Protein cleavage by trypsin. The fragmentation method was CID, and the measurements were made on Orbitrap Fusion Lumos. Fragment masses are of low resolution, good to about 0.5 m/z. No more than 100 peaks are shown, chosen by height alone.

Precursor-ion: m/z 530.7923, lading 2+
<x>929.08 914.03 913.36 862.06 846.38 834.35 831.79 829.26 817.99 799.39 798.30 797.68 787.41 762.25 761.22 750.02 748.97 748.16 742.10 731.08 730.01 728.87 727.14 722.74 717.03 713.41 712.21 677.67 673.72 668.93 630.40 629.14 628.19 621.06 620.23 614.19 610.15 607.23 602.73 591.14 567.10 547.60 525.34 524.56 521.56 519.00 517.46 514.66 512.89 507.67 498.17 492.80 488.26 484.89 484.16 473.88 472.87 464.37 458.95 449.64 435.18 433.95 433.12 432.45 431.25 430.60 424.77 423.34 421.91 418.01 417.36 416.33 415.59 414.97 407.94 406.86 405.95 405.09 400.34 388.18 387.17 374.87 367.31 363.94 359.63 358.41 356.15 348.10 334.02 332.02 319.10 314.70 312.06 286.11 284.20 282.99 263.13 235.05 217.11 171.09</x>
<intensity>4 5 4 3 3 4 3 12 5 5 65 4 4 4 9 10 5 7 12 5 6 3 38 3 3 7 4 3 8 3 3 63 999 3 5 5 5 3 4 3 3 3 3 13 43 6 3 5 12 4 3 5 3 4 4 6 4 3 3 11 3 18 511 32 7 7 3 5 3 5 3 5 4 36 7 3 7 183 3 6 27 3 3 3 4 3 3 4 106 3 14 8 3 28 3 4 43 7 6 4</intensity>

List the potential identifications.
FDAVPVLSGR
Assignment confidence: 0.99

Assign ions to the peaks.
| m/z | ion |
|---|---|
| 628.19 | y6 |
| 433.12 | b4 |
| 405.09 | a4 |
| 334.02 | b3 |
| 798.30 | y8 |
| 263.13 | b2 |
| 521.56 | parent-H2O 2+ |
| 727.14 | y7 |
| 433.95 | b4 isotope |
| 799.39 | y8 isotope |

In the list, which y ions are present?
y6, y7 and y8.

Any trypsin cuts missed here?
Missed cleavages: none.